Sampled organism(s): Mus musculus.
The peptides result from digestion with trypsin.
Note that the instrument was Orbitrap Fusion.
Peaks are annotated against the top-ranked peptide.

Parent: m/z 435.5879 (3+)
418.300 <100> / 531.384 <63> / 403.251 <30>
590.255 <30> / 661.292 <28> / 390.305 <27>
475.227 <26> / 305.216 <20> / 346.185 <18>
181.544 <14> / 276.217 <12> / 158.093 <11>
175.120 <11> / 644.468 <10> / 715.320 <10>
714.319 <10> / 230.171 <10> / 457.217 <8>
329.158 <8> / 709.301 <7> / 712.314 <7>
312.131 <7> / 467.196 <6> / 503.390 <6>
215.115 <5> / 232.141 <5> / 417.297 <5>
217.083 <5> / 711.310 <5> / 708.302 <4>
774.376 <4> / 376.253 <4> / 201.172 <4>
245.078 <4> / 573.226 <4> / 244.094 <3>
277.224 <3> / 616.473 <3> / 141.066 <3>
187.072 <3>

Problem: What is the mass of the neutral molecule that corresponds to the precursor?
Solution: First m/z − 1.00728, then × 3: 1303.742 Da.

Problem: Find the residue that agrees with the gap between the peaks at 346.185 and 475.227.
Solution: They sit 129.042 apart, and that matches glutamate (E) (residue mass 129.043).

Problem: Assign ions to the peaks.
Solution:
175.120 y1 +R
232.141 y2 +G
346.185 y3 +N
475.227 y4 +E
590.255 y5 +D
661.292 y6 +A
774.376 y7 +L
418.300 b1 +[TMTpro]-L
531.384 b2 +L
644.468 b3 +L
158.093 y1-NH3
215.115 y2-NH3
329.158 y3-NH3
457.217 y4-H2O
573.226 y5-NH3
390.305 a1
503.390 a2
616.473 a3
187.072 internal AD
217.083 internal DE-CO
244.094 internal EN
245.078 internal DE
305.216 whole tag

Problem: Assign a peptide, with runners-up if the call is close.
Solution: [TMTpro]-LLLADENGR
Conf.: very strong

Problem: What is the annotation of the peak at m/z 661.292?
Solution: At m/z 661.292: y6, corresponding to the last 6 residues (ADENGR), charge 1+.